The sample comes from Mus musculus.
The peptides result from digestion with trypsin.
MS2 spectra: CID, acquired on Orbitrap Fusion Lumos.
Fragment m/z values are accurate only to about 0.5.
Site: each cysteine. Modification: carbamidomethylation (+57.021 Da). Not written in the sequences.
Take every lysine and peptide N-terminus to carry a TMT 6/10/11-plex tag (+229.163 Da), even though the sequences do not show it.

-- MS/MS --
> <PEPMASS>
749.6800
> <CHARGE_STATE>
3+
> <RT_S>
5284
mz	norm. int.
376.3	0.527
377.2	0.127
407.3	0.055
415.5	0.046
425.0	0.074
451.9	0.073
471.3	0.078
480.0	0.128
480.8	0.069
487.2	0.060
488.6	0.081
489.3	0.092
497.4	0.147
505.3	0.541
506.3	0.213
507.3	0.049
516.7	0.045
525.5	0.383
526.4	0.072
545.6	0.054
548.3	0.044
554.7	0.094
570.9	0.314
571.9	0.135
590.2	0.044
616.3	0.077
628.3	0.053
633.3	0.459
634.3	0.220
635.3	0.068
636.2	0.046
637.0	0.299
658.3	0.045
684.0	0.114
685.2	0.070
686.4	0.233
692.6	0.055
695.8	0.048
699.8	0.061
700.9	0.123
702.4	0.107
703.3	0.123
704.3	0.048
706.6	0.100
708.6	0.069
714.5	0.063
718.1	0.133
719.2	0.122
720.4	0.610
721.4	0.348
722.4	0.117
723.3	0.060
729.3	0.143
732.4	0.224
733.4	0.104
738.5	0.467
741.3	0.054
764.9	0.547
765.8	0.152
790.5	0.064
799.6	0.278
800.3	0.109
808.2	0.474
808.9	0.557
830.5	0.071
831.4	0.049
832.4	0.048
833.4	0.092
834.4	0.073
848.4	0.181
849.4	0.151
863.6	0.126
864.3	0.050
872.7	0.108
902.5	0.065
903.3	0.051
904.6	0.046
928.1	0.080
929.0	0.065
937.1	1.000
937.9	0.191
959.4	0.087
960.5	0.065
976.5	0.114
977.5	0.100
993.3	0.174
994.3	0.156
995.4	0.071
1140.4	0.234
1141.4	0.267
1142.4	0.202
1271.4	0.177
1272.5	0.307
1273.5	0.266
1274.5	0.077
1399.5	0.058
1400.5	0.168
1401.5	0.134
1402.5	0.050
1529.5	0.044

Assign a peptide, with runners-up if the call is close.
CAEENCFMQQSQEK - 99%

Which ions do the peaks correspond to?
376.3 y1, 377.2 y1 13C, 487.2 y2-H2O, 505.3 y2, 506.3 y2 13C, 554.7 y7^2, 570.9 b7^2, 590.2 b3, 616.3 y3-NH3, 633.3 y3, 634.3 y3 13C, 702.4 y4-H2O, 703.3 y4-NH3, 704.3 y4-NH3 13C, 720.4 y4, 721.4 y4 13C, 764.9 y10^2, 808.2 b11^2, 830.5 y5-H2O, 833.4 b5, 848.4 y5, 959.4 y6-NH3, 960.5 y6-NH3 13C, 976.5 y6, 993.3 b6, 1140.4 b7, 1271.4 b8, 1399.5 b9

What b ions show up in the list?
b3, b5, b6, b7, b8, b9 and b11.

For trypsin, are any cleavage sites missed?
Missed cleavages: none.

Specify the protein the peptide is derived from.
Complement C3 (C3, P01027), residues 1513 to 1526.